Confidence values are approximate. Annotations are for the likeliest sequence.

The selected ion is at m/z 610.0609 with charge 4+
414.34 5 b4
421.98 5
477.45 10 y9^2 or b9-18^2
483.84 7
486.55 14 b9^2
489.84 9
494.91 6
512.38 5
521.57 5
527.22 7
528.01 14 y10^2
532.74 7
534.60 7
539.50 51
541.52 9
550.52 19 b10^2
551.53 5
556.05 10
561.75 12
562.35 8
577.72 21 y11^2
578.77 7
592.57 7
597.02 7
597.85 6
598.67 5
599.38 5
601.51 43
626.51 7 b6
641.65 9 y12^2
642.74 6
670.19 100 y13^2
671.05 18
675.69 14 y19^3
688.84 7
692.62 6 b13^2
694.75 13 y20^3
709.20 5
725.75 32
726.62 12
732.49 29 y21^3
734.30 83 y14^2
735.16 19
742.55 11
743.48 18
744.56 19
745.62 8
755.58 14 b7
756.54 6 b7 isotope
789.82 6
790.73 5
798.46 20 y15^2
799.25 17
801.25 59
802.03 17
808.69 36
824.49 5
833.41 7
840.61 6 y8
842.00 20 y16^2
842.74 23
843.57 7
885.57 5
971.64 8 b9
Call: DKLGPDESEQGQVTIGETIVHGK (99%)
Calculated mass: 2436.2132 Da; Explained intensity: 42%; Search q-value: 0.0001; Neutral mass: 2436.214 Da

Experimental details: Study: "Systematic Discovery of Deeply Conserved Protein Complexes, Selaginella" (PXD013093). Organism(s): Selaginella moellendorffii. Digest: trypsin. The experiment used Orbitrap Fusion Lumos as its mass spectrometer. The fragment scans are low resolution (about ±0.5 m/z).